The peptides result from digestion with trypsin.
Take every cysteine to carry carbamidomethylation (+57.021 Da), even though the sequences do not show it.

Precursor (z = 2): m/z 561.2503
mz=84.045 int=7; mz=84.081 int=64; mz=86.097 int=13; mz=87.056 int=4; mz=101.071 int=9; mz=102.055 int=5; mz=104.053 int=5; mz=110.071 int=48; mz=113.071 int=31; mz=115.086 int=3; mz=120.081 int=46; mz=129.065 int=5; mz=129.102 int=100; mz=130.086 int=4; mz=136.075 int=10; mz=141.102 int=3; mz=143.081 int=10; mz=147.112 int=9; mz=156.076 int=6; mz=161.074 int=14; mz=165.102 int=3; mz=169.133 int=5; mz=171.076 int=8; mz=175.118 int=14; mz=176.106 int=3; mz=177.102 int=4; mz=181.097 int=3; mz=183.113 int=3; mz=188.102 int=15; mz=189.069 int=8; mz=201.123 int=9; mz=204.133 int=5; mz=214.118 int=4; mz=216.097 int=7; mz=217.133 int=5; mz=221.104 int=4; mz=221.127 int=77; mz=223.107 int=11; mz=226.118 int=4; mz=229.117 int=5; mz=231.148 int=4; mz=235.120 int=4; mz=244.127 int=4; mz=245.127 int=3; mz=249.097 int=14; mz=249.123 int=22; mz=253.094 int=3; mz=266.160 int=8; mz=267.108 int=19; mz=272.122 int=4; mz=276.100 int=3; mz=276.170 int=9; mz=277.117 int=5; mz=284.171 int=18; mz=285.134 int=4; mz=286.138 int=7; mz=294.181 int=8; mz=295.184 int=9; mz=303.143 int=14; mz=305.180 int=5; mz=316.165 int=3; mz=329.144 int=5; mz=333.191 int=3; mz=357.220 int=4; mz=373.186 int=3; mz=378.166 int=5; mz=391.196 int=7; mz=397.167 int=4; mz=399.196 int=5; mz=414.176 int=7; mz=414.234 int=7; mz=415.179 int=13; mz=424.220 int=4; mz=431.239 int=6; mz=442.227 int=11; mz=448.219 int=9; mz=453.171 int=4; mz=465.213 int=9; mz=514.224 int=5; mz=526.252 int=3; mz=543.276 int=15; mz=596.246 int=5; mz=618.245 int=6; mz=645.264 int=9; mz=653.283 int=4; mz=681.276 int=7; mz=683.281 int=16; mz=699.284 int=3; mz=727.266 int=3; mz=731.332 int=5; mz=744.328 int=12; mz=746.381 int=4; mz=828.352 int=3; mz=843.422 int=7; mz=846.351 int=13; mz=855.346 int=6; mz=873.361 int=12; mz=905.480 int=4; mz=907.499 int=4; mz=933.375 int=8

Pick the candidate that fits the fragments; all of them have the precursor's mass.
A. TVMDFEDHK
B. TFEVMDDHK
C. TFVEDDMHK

Option B: TFEVMDDHK. b and y ions matched in the spectrum: 4 for A, 8 for B and 5 for C.

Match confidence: near certain
Fragment assignments:
m/z 84.045: immonium E-H2O
m/z 84.081: immonium K-NH3
m/z 102.055: immonium E
m/z 104.053: immonium M
m/z 110.071: immonium H
m/z 120.081: immonium F
m/z 129.102: y1-H2O
m/z 130.086: y1-NH3
m/z 147.112: y1
m/z 221.127: a2
m/z 249.123: b2
m/z 266.160: y2-H2O
m/z 284.171: y2
m/z 378.166: b3
m/z 399.196: y3
m/z 514.224: y4
m/z 645.264: y5
m/z 744.328: y6